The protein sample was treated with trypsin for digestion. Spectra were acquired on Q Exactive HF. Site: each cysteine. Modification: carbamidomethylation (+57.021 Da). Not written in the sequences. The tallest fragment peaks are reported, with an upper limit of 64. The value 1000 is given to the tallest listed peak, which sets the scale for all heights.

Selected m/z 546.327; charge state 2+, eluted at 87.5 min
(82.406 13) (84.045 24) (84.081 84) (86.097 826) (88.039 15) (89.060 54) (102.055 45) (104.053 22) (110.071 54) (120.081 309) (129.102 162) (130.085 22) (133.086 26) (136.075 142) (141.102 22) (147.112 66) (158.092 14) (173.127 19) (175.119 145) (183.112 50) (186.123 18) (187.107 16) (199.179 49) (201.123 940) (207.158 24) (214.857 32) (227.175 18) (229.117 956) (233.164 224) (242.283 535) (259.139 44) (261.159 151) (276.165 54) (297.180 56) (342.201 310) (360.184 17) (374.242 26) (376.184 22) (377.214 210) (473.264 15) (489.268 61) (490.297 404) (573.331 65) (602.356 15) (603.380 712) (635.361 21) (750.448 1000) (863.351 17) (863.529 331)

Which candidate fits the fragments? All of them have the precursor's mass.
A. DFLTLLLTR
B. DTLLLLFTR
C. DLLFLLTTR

C - DLLFLLTTR. The matched b and y ions number 3 for A, 2 for B and 11 for C.

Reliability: 0.99
Explained peaks:
ion	m/z
imm(L/I)	86.097
a1	88.039
imm(F)	120.081
y1-NH3	158.092
y1	175.119
int(LL-CO)	199.179
a2	201.123
int(LL)	227.175
b2	229.117
int(LF-CO)	233.164
y2-NH3	259.139
int(LF)	261.159
y2	276.165
b3	342.201
y3-NH3	360.184
int(LLF)	374.242
y3	377.214
y4-NH3	473.264
b4	489.268
y4	490.297
b5	602.356
y5	603.380
y6	750.448
y7	863.529